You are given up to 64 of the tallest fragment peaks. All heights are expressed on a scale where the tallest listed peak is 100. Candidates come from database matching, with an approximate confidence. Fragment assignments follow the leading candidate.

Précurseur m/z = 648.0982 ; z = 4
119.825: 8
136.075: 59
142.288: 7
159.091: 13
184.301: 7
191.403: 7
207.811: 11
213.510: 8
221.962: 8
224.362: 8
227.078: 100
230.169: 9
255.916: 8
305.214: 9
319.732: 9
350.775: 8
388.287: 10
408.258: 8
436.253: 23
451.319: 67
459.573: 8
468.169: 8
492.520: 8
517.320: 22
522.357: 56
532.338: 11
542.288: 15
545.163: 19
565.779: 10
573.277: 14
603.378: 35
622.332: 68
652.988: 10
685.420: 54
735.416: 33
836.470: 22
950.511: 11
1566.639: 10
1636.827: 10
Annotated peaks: 451.319 -> y1 +K[TMTpro], 522.357 -> y2 +A, 685.420 -> y3 +Y, 436.253 -> b1 +[TMTpro]-M, 622.332 -> b2 +W, 735.416 -> b3 +I, 836.470 -> b4 +T, 950.511 -> b5 +N, 408.258 -> a1, 136.075 -> imm Y, 159.091 -> imm W, 305.214 -> whole tag
Candidates, best first: {"[TMTpro]-MWITNGPDC[Carbamidomethyl]DVLVVYAK[TMTpro]": "very strong"}
Precursor mass error: +0.3 ppm
Matched intensity: 52%
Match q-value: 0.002
Precursor neutral mass: 2588.364 Da
Residues whose order the peaks leave open: G6-V14

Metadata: Cleavage enzyme: trypsin. Mass spectrometer: Orbitrap Exploris 480. Fragment peaks have been charge-reduced to 1+ wherever their charge could be determined.